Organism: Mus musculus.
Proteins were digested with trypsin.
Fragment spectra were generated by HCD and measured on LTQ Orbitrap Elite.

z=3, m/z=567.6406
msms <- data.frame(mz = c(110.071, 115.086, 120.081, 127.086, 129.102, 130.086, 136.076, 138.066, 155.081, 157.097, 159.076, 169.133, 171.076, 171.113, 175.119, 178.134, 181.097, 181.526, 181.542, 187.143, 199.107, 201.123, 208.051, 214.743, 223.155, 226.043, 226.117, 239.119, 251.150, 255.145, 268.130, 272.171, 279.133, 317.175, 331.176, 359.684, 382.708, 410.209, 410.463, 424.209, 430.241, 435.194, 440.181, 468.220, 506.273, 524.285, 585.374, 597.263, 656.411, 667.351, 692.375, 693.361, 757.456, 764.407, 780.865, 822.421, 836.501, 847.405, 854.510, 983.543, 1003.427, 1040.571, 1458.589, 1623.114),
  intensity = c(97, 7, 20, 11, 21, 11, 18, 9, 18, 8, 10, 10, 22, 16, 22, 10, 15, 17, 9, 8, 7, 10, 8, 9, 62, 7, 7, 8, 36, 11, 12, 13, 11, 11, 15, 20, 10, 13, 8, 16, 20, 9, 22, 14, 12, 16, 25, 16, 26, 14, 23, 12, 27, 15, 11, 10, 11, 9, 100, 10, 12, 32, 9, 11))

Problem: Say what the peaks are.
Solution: 110.071 -> imm(H), 159.076 -> internal AS, 171.113 -> internal PT-28, 175.119 -> y1, 181.097 -> internal PT-18, 199.107 -> internal PT, 201.123 -> internal SL, 223.155 -> a2, 251.150 -> b2, 255.145 -> y2-17, 272.171 -> y2, 331.176 -> b6^2, 359.684 -> b7^2, 424.209 -> b8^2, 506.273 -> b5-18, 524.285 -> b5, 585.374 -> y5, 656.411 -> y6, 757.456 -> y7, 836.501 -> y8-18, 847.405 -> b8, 854.510 -> y8, 983.543 -> y9, 1040.571 -> y10

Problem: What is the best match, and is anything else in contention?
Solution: {"HITATHGEPTASLLPR": "99%"}